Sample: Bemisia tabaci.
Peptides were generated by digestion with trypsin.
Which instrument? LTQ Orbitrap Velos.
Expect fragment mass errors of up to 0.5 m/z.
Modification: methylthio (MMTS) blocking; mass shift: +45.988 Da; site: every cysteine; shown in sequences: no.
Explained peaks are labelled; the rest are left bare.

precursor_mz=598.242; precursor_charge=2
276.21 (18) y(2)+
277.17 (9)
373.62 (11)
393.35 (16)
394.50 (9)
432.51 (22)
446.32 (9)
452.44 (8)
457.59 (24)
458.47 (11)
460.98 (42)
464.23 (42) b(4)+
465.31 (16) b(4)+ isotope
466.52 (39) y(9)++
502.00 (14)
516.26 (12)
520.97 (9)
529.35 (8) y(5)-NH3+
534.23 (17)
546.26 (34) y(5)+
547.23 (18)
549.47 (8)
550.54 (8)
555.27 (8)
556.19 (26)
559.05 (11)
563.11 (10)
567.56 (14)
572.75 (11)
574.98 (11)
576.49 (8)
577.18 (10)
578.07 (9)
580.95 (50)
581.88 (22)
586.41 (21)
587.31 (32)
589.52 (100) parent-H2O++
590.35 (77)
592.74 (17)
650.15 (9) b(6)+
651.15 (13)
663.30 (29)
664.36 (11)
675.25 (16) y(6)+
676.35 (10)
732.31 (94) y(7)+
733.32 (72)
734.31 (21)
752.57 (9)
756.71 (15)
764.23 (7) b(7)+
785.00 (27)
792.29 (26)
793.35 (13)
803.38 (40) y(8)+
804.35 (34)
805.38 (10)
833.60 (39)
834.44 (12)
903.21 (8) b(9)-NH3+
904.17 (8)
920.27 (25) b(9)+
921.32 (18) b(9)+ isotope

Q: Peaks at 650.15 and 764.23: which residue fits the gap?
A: Measured gap 114.08 versus residue mass 114.04: a match to asparagine (N).

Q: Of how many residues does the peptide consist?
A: Length: 11 residues.

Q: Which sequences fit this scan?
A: CDQAGENGVTR
ID confidence: 90%

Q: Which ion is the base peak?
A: At m/z 589.52: parent-H2O++, corresponding to the whole peptide after loss of water.

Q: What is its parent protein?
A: Chitin-binding type-2 domain-containing protein (BEMITA_LOCUS11422, A0A9P0ALF5), residues 80 to 90.

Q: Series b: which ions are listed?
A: b4, b6, b7 and b9.